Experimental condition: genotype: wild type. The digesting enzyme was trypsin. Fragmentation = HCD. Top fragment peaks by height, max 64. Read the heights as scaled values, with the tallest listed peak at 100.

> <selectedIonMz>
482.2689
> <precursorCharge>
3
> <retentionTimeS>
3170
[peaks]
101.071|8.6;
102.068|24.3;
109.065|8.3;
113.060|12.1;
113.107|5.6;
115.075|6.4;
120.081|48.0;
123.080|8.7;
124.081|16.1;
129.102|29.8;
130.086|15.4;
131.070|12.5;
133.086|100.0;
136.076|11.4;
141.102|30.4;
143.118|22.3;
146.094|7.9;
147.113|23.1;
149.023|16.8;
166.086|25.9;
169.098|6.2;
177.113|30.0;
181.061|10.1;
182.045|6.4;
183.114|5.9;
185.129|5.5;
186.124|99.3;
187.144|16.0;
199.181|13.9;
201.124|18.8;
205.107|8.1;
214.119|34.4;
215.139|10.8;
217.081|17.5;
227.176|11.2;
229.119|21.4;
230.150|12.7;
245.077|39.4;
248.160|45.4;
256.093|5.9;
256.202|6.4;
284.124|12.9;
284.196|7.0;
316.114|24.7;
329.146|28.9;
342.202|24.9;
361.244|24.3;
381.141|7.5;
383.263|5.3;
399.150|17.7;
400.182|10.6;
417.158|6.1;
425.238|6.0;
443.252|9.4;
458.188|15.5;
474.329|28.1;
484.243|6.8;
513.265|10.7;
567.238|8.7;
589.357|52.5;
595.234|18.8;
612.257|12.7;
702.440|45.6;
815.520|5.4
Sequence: [Carbamidomethyl]-GVDEATIIDILTK
Match probability: 70%
Next best: something unlisted 30%
Assignments: y1 at 147.113, y2 at 248.160, y3 at 361.244, y4 at 474.329, y5 at 589.357, y6 at 702.440, y7 at 815.520, b2 at 214.119, b3 at 329.146, b4 at 458.188, y1-18 at 129.102, y1-17 at 130.086, y2-18 at 230.150, b6-18 at 612.257, a2 at 186.124, int DEA at 316.114, int IID at 342.202, int TIID at 443.252